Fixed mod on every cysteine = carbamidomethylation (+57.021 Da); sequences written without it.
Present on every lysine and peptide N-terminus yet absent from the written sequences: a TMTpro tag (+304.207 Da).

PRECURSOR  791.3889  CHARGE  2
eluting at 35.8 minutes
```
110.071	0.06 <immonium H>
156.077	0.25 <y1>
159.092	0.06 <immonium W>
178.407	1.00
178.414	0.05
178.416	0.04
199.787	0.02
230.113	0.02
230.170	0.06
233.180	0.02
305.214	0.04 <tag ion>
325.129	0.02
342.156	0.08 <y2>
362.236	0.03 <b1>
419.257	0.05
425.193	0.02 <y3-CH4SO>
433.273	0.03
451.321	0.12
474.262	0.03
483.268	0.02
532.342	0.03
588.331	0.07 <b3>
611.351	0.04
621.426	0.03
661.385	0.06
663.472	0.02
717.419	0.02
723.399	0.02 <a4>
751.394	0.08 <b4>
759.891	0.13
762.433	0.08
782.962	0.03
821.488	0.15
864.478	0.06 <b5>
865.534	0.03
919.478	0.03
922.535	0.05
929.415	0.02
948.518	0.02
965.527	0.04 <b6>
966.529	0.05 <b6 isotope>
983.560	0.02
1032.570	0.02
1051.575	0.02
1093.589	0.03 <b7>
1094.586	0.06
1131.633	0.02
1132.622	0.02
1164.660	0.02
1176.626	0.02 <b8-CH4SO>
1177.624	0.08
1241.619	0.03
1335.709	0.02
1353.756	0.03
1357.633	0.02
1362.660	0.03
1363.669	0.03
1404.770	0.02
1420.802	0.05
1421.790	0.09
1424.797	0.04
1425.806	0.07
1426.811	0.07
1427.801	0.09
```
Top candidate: GPEYLTQM[+15.9949]WH - 0.99
Chemical formula: C66[13C]7H105N15[15N]2O20S; Theoretical neutral mass: 1580.7618 Da; Precursor error: +0.9 ppm; Protein match: Importin-5 (IPO5, O00410); Location: 738-747; Species: Homo sapiens; Precursor neutral mass: 1580.763 Da; Cleavage: one end was not made by the enzyme

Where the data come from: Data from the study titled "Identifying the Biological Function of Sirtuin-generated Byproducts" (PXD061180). Sample origin: Homo sapiens. Sample details: strain: HCT116; material: cell lysate; extract: soluble fraction after 48-58 °C heat gradient; multiplexed treatments: water control, O-acetyl-ADP-ribose, ADP-ribose, nicotinamide, NAD, AMP (1 mM each). Cleaved with trypsin. Setup: Orbitrap Fusion Lumos, HCD.